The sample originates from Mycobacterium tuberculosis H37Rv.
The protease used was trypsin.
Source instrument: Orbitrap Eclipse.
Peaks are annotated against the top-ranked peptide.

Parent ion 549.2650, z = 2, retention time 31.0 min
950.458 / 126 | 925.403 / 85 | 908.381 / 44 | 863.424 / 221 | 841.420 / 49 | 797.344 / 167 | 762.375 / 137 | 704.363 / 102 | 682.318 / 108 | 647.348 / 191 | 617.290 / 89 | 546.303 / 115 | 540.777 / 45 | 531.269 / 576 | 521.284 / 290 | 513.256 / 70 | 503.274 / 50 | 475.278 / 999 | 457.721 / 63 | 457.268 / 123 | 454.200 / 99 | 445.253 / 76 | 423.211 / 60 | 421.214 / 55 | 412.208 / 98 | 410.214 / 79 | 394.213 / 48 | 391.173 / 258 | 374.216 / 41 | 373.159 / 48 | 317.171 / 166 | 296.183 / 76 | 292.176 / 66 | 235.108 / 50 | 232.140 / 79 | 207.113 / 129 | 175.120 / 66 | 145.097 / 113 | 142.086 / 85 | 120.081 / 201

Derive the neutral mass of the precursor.
1096.515 Da, where the mass equals 2 times (m/z − 1.00728).

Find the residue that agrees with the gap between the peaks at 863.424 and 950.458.
Gap 87.034: serine (S), residue mass 87.032.

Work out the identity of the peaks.
y_1 at 175.120 | y_3 at 374.216 | y_4 at 445.253 | y_5 at 546.303 | y_6 at 647.348 | y_7 at 762.375 | y_8 at 863.424 | y_9 at 950.458 | b_2 at 235.108 | y_8-H2O²⁺ at 423.211 | a_2 at 207.113 | imm(F) at 120.081

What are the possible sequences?
FSTDTTAAQR
ID confidence: 0.99

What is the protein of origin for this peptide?
Uridylate kinase (pyrH, P9WHK5), residues 163 to 172.

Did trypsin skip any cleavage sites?
It has none.